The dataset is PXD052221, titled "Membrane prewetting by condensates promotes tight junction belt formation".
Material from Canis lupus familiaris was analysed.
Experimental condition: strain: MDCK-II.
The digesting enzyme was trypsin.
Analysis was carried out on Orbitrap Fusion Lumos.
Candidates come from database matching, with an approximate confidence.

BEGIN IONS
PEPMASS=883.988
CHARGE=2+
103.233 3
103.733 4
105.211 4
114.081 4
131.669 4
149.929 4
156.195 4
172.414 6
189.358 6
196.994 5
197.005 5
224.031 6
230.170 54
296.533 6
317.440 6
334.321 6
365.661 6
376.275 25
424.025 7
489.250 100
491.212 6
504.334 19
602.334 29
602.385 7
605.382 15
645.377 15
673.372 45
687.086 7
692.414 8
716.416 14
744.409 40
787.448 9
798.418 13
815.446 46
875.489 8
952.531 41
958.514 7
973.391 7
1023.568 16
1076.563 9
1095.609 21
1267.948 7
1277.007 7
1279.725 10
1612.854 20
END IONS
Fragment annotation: 376.275 is y1, 504.334 is y2, 605.382 is y3, 692.414 is y4, 952.531 is y6, 1023.568 is y7, 489.250 is b3, 602.334 is b4, 673.372 is b5, 744.409 is b6, 815.446 is b7, 645.377 is a5, 716.416 is a6, 787.448 is a7, 230.170 is whole tag
Matches:
1. [+229.1629]-GSDLAAAPYSTQK[+229.1629]: near certain
Intensity explained: 69%